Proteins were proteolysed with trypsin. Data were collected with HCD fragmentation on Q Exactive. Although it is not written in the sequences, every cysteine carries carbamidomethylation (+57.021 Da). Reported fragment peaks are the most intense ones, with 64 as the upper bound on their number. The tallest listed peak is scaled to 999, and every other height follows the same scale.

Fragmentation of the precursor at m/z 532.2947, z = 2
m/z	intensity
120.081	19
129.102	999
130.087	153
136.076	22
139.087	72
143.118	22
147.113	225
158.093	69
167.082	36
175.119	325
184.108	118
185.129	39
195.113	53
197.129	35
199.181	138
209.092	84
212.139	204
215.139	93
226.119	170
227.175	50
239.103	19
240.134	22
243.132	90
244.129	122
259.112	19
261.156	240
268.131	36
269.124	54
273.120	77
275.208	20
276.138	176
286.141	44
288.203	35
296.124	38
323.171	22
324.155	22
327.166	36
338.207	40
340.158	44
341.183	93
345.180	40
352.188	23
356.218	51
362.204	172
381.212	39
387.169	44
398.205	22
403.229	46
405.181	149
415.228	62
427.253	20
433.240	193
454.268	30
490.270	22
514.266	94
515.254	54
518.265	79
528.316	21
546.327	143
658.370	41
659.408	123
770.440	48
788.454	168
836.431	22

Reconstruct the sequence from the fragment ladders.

The precursor at m/z 532.2947, charge 2+, has a neutral mass of 1062.575 Da.

y ions in order from the C-terminus, measured from water plus a proton (19.018):
y1 147.113: +128.095 = K
y2 261.156: +114.043 = N
y3 362.204: +101.048 = T
y4 433.240: +71.036 = A
y5 546.327: +113.087 = L/I
y6 659.408: +113.081 = L/I
y7 788.454: +129.046 = E
Subtract the last y ion from the whole peptide (MH+): 275.13 = perhaps F + Q, or K + M(+15.99) (order unknown)

b ions read from the N-terminal end; the starting point is a proton (1.007):
b2 276.138: +275.131 = perhaps F + Q, or K + M(+15.99) (order unknown)
b3 405.181: +129.043 = E
b4 518.265: +113.084 = L/I

These singly charged ions give only part of the sequence: <275.131>ELLATNK. Leu and Ile weigh the same, so both are written L.

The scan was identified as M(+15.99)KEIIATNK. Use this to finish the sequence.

275.131 Da is M(+15.99)K, whose residues add up to 275.130.
Calculated mass 1062.574 Da; observed 1062.575 Da.

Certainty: confident, 99%
Ion assignments: y1-H2O (129.102), y2 (261.156), y1 (147.113), b2-CH4SO (212.139), y4 (433.240), b2 (276.138), y3 (362.204), y7 (788.454), y1-NH3 (130.087), b3 (405.181), y5 (546.327), y6 (659.408), y2-NH3 (244.129), b3-CH4SO (341.183), b4 (518.265), y4-H2O (415.228), int EII (356.218), y7-H2O (770.440), b3-H2O (387.169), int EII-H2O (338.207), y3-NH3 (345.180), b4-CH4SO (454.268), a4 (490.270), y5-H2O (528.316), int EIIA (427.253), b2-NH3 (259.112)